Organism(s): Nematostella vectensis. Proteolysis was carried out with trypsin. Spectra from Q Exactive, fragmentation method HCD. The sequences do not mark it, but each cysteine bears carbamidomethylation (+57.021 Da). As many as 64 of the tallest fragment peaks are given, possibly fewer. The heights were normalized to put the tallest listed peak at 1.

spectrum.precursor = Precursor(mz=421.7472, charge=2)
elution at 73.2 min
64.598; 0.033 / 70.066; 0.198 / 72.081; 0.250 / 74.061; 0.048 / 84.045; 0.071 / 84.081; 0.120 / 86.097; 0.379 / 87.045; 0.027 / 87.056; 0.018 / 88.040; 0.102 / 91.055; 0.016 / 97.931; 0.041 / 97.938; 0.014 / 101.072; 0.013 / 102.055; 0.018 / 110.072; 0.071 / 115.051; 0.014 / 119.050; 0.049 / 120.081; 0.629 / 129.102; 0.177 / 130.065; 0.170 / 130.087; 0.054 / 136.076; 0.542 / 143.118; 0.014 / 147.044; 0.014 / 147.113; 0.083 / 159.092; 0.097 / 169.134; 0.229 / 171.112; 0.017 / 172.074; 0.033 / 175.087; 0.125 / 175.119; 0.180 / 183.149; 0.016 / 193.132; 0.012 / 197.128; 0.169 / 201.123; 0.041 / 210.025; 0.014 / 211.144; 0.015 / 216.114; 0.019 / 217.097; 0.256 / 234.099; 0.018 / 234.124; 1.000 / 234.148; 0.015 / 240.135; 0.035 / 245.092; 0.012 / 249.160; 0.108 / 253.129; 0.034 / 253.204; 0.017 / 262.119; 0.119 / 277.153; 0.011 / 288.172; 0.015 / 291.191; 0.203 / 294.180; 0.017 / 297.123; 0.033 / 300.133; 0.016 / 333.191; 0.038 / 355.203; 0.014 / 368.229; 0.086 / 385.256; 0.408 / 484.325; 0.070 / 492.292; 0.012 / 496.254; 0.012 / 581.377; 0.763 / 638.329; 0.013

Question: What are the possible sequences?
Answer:
1. NFPVPLR (95%)

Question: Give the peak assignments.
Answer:
imm P 70.066
imm V 72.081
imm L/I 86.097
a1 87.056
imm F 120.081
int(PV-CO) 169.134
y1 175.119
int(PL-CO) 183.149
int(PV) 197.128
int(PL) 211.144
a2 234.124
b2-NH3 245.092
b2 262.119
y5 2+ 291.191
int(PVP) 294.180
y3-NH3 368.229
y3 385.256
y4 484.325
y5 581.377

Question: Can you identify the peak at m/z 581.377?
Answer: m/z 581.377 = y5; the last 5 residues (PVPLR), charge 1+.